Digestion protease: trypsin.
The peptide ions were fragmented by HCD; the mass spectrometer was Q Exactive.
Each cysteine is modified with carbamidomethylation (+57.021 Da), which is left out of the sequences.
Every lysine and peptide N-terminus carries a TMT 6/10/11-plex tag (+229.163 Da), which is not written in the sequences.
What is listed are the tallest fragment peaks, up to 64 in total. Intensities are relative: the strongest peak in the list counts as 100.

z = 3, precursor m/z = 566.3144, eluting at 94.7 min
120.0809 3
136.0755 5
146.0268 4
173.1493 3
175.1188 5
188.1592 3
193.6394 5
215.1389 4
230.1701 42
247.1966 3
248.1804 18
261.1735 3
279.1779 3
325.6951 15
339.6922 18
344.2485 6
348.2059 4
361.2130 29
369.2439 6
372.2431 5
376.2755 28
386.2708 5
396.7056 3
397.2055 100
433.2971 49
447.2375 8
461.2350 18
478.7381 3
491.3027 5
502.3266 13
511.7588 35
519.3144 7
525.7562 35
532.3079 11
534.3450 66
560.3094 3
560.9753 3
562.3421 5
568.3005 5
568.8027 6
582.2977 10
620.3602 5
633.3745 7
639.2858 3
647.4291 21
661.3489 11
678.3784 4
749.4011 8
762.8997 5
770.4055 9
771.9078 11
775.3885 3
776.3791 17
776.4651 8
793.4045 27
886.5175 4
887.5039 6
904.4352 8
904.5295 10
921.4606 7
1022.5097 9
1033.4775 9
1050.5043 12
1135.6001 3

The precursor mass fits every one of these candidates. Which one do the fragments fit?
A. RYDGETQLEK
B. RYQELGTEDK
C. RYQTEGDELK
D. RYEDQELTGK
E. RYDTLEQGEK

Choice D, RYEDQELTGK. A count of matched b and y ions gives 3 for A, 4 for B, 3 for C, 17 for D and 6 for E.

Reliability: very high, 99%
Fragment annotation: y1 at 376.2755; y2 at 433.2971; y3 at 534.3450; y4 at 647.4291; y5 at 776.4651; y6 at 904.5295; b1 at 386.2708; b1²⁺ at 193.6394; b3 at 678.3784; b3²⁺ at 339.6922; b4 at 793.4045; b4²⁺ at 397.2055; b5 at 921.4606; b5²⁺ at 461.2350; b6 at 1050.5043; b6²⁺ at 525.7562; b7²⁺ at 582.2977; y6-H2O at 886.5175; y6-NH3 at 887.5039; b2-NH3 at 532.3079; b3-NH3 at 661.3489; b4-H2O at 775.3885; b4-NH3 at 776.3791; b5-NH3 at 904.4352; b6-NH3 at 1033.4775; a6 at 1022.5097; parent-H2O³⁺ at 560.3094; int LT at 215.1389; immonium Y at 136.0755; tag ion at 230.1701